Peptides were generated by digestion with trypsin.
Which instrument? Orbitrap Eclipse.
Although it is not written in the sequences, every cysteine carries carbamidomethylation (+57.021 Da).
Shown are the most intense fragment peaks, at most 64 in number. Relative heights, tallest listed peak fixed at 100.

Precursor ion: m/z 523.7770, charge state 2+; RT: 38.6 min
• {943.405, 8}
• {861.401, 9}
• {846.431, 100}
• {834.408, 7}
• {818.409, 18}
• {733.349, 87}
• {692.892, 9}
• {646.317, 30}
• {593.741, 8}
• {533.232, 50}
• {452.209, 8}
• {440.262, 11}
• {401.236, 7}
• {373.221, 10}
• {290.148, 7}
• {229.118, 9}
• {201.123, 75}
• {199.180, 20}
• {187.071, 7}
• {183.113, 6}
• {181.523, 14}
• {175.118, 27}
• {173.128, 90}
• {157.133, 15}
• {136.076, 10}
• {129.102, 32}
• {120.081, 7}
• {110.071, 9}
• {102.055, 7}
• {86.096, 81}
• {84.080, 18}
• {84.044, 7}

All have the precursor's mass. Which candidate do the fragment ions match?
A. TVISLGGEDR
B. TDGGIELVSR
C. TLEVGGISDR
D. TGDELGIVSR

A; TVISLGGEDR. The matched b and y ions number 8 for A, 1 for B, 2 for C and 1 for D.

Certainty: almost certain, 99%
Peak assignments:
mz,ion
84.044,Imm-E-H2O
86.096,Imm-L/I
102.055,Imm-E
173.128,a_2
175.118,y_1
183.113,b_2-H2O
187.071,int GE
201.123,b_2
290.148,y_2
401.236,b_4
533.232,y_5
646.317,y_6
733.349,y_7
846.431,y_8